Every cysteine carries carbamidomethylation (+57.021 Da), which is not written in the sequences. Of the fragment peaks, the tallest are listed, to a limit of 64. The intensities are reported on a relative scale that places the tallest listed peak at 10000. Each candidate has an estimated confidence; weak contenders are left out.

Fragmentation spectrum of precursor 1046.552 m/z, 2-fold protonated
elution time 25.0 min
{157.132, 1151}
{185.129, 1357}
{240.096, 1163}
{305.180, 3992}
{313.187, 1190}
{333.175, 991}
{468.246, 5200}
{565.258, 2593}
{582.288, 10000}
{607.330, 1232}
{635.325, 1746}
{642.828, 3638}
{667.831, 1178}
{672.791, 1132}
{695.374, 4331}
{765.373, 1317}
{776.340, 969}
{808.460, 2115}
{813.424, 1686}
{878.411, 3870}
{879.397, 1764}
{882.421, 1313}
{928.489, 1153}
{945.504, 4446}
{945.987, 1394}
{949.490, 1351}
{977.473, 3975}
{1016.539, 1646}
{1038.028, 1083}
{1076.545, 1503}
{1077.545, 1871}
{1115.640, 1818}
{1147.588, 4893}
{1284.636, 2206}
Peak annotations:
| m/z | ion |
|---|---|
| 305.180 | y3 |
| 468.246 | y4 |
| 582.288 | y5 |
| 695.374 | y6 |
| 808.460 | y7 |
| 945.504 | y8 |
| 1016.539 | y9 |
| 1115.640 | y10 |
| 185.129 | b2 |
| 313.187 | b3 |
| 635.325 | b6 |
| 878.411 | b8 |
| 977.473 | b9 |
| 1076.545 | b10 |
| 1147.588 | b11 |
| 1284.636 | b12 |
| 642.828 | b12^2+ |
| 565.258 | y5-NH3 |
| 928.489 | y8-NH3 |
| 945.987 | y17-NH3^2+ |
| 157.132 | a2 |
| 607.330 | a6 |
| 949.490 | a9 |
| 1038.028 | prec-NH3^2+ |
| 1077.545 | b10 isotope |
Hits:
  ALQQGHENVVAHLINYGTK (99%)
Chemical formula: C92H146N28O28 | Monoisotopic mass: 2091.0861 Da | Bond coverage: 12 of 18 | Taxon: Homo sapiens | Measured neutral mass: 2091.089 Da

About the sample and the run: Organism: Homo sapiens. Sample conditions: material: lung tissue; clinical group: adjacent non-tumor lung; method: label-free LC-MS/MS, Q Exactive, basic reversed-phase fractionation; fraction: bRPLC fraction 11. Tandem mass spectra were obtained by HCD.